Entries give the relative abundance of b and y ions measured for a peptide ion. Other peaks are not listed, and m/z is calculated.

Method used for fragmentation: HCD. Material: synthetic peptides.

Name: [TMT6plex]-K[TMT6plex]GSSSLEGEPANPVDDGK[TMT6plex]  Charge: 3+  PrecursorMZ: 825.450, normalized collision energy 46
    433.297[100] "y2"
    453.276[43] "b5^2"
    548.324[36] "y3"
    663.351[35] "y4"
    602.851[27] "b8^2"
    574.340[24] "b7^2"
    859.472[18] "y6"
    509.818[17] "b6^2"
    587.428[17] "b1"
    376.276[16] "y1"
    409.760[16] "b4^2"
    762.419[11] "y5"
    905.546[11] "b5"
    667.372[10] "b9^2"
    366.244[6] "b3^2"
    644.450[5] "b2"
    731.482[5] "b3"
    1147.672[5] "b7"
    818.514[4] "b4"
    1018.630[4] "b6"
    1204.694[4] "b8"
    1333.736[3] "b9"
    294.218[2] "b1^2"
    322.728[2] "b2^2"
    715.898[2] "b10^2"
    973.515[2] "y7"

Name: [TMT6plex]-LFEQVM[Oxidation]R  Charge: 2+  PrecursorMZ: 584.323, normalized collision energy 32
    747.424[100] "b4"
    846.492[80] "b5"
    175.119[75] "y1"
    619.365[65] "b3"
    343.254[56] "b1"
    490.323[28] "b2"
    825.392[24] "y6"
    549.281[15] "y4"
    993.528[14] "b6"
    678.324[5] "y5"
    322.154[3] "y2"

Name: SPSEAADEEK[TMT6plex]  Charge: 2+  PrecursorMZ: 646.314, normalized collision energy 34
    185.092[100] "b2"
    376.276[96] "y1"
    820.425[86] "y5"
    634.361[82] "y3"
    749.388[79] "y4"
    505.318[70] "y2"
    891.462[58] "y6"
    272.124[34] "b3"
    401.167[33] "b4"
    472.204[17] "b5"
    1107.537[13] "y8"
    1020.505[12] "y7"
    543.241[5] "b6"
    658.268[3] "b7"

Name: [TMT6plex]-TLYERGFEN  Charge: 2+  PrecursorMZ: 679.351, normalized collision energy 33
    613.324[100] "b8^2"
    446.758[33] "b5^2"
    331.218[27] "b1"
    736.408[27] "b4"
    444.302[20] "b2"
    607.365[20] "b3"
    133.061[13] "y1"
    914.400[13] "y7"
    1027.484[13] "y8"
    262.103[7] "y2"
    548.803[7] "b7^2"

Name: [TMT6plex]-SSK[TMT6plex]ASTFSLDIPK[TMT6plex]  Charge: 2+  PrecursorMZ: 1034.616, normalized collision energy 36
    473.328[100] "y2"
    1482.820[49] "b10"
    586.413[43] "y3"
    741.914[37] "b10^2"
    376.276[29] "y1"
    798.456[10] "b11^2"
    1595.905[9] "b11"
    761.492[7] "b3"
    832.529[7] "b4"
    1167.677[7] "b7"
    1254.709[6] "b8"
    1367.793[6] "b9"
    701.440[5] "y4"
    1020.609[5] "b6"
    901.556[4] "y6"
    919.561[4] "b5"
    627.858[3] "b8^2"
    833.003[3] "y11^2"

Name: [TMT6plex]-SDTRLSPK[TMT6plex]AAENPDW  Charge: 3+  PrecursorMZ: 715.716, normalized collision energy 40
    432.229[100] "b2"
    417.177[26] "y3"
    320.124[21] "y2"
    864.986[20] "b12^2"
    857.460[18] "y13^2"
    807.964[14] "b11^2"
    345.193[13] "b4^2"
    672.343[11] "y10^2"
    205.097[9] "y1"
    743.443[9] "b10^2"
    317.202[8] "b1"
    707.925[7] "b9^2"
    689.378[6] "b4"
    533.277[5] "b3"
    971.026[5] "b14^2"
    889.494[4] "b6"
    986.547[3] "b7"

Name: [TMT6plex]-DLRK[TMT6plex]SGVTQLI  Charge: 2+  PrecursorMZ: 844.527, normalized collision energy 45
    345.197[100] "b1"
    658.409[38] "b8^2"
    614.382[32] "b3"
    722.438[31] "b9^2"
    672.432[25] "y10^2"
    558.351[22] "b6^2"
    458.281[21] "b2"
    607.885[18] "b7^2"
    615.890[17] "y9^2"
    245.186[12] "y2"
    1343.857[12] "y10"
    132.102[11] "y1"
    1074.672[10] "y8"
    1230.773[10] "y9"
    971.640[9] "b4"

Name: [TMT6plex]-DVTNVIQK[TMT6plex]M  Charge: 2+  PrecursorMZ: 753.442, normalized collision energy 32
    507.316[100] "y2"
    678.916[58] "b8^2"
    758.425[51] "b5"
    748.459[42] "y4"
    635.375[32] "y3"
    871.509[32] "b6"
    345.197[31] "b1"
    1062.618[31] "y7"
    659.356[26] "b4"
    444.266[19] "b2"
    961.570[19] "y6"
    999.567[19] "b7"
    1161.686[17] "y8"
    545.313[12] "b3"
    847.527[12] "y5"

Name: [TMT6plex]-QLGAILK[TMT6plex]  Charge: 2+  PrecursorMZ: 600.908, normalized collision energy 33
    358.229[100] "b1"
    730.502[71] "y5"
    843.586[63] "y6"
    376.276[52] "y1"
    471.313[52] "b2"
    599.371[44] "b4"
    489.360[42] "y2"
    712.456[40] "b5"
    602.444[28] "y3"
    825.540[24] "b6"
    528.334[21] "b3"
    673.481[14] "y4"

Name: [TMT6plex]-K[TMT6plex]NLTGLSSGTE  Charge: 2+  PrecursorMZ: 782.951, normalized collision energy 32
    586.874[100] "b7^2"
    543.358[98] "b6^2"
    486.816[84] "b5^2"
    658.901[74] "b9^2"
    709.424[56] "b10^2"
    630.390[55] "b8^2"
    249.108[27] "y2"
    1085.708[20] "b6"
    148.060[19] "y1"
    972.624[18] "b5"
    701.471[14] "b2"
    814.555[14] "b3"
    915.603[13] "b4"
    1172.740[10] "b7"
    480.194[7] "y5"
    306.130[6] "y3"
    393.162[4] "y4"
    1259.772[3] "b8"
    1316.794[3] "b9"
    593.278[1] "y6"
    650.299[1] "y7"

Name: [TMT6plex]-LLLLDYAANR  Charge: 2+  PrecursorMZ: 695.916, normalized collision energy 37
    594.299[100] "y5"
    343.254[75] "b1"
    797.533[61] "b5"
    456.338[47] "b2"
    175.119[38] "y1"
    569.422[36] "b3"
    1048.579[22] "y9"
    935.495[16] "y8"
    682.506[13] "b4"
    822.410[13] "y7"
    960.597[12] "b6"
    709.326[10] "y6"
    1031.634[9] "b7"
    431.236[7] "y4"
    289.162[5] "y2"
    360.199[5] "y3"
    1216.714[5] "b9"
    1102.671[4] "b8"

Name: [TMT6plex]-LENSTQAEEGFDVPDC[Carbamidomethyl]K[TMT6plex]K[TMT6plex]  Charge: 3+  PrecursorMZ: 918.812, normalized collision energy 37
    1105.644[100] "y5"
    553.326[99] "y5^2"
    447.286[77] "y3^2"
    602.860[76] "y6^2"
    902.478[46] "b6"
    973.515[37] "b7"
    376.276[32] "y1"
    472.297[31] "b2"
    774.419[31] "b5"
    893.564[31] "y3"
    1550.717[31] "b12"
    1102.558[30] "b8"
    343.254[28] "b1"
    586.340[27] "b3"
    673.372[26] "b4"
    1231.600[16] "b9"
    1204.712[13] "y6"
    762.418[12] "y9^2"
    1288.622[12] "b10"
    1008.591[11] "y4"
    1319.739[10] "y7"
    660.373[7] "y7^2"
    826.940[7] "y10^2"
    504.799[6] "y4^2"
    733.534[6] "y2"
    891.461[6] "y11^2"
    1649.786[6] "b13"
    1523.829[5] "y9"
    733.908[4] "y8^2"
    926.979[4] "y12^2"
    1435.690[4] "b11"
    1652.872[3] "y10"
    367.270[2] "y2^2"
    1041.532[2] "y14^2"
    1085.049[2] "y15^2"
    1206.591[2] "y17^2"
    1466.808[2] "y8"
    1861.865[2] "b15"
    1852.952[1] "y12"

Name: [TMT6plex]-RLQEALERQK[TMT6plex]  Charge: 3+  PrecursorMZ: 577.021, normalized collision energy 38
    487.303[100] "y6^2"
    376.276[65] "y1"
    330.721[62] "y3^2"
    672.396[51] "y9^2"
    504.334[43] "y2"
    756.457[38] "b4"
    613.364[35] "b8^2"
    386.271[24] "b1"
    535.314[16] "b7^2"
    677.394[16] "b9^2"
    414.250[14] "b5^2"
    470.793[14] "b6^2"
    1069.620[14] "b7"
    378.732[11] "b4^2"
    615.854[11] "y8^2"
    627.414[8] "b3"
    395.243[5] "y4^2"
    827.494[5] "b5"

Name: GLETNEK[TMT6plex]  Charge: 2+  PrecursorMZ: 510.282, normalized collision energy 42
    376.276[100] "y1"
    505.318[56] "y2"
    171.113[47] "b2"
    619.361[42] "y3"
    720.409[38] "y4"
    849.452[10] "y5"
    300.155[7] "b3"